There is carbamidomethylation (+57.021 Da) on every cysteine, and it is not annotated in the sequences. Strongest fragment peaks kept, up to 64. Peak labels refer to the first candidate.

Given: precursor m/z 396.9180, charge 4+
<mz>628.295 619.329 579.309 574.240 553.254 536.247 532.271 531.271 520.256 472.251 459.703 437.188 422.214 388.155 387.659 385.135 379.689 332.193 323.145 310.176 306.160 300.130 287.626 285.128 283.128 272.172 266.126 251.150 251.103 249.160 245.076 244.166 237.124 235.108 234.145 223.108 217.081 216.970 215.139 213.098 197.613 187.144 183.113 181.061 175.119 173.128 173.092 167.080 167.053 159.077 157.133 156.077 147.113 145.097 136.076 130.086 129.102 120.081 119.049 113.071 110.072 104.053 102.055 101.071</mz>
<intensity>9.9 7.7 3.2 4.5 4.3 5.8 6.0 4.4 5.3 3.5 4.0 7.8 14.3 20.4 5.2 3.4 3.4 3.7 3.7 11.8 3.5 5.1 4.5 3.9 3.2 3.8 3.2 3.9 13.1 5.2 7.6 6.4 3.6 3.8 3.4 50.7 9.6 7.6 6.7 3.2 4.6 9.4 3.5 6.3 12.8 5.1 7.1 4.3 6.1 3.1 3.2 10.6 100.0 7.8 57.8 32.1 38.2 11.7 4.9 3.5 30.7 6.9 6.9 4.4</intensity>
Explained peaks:
156.077 → y_1 +H
213.098 → y_2 +G
300.130 → y_3 +S
437.188 → y_4 +H
287.626 → y_5 2+ +H
379.689 → y_7 2+ +AL
459.703 → y_8 2+ +C
245.076 → b_2 +DE
385.135 → b_4-H2O
217.081 → a_2
102.055 → imm E
110.072 → imm H
136.076 → imm Y
Top candidate: DEGTYTCALHHSGH
Confidence: 98%
Elemental formula: C65H93N21O24S
Error: +0.4 ppm
Matched intensity: 23%
Cleavages seen: 8 of 13
Protein: Thy-1 membrane glycoprotein (THY1, P04216)
Taxon: Homo sapiens
Termini: one end was not made by the enzyme
Residues whose order the peaks leave open: D1-E2, G3-T6, A8-L9

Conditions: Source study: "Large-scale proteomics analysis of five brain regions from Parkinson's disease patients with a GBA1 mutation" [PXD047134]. The sample analysed here came from Homo sapiens. Cleaved with trypsin. Instrument: Q Exactive HF (fragmentation by HCD).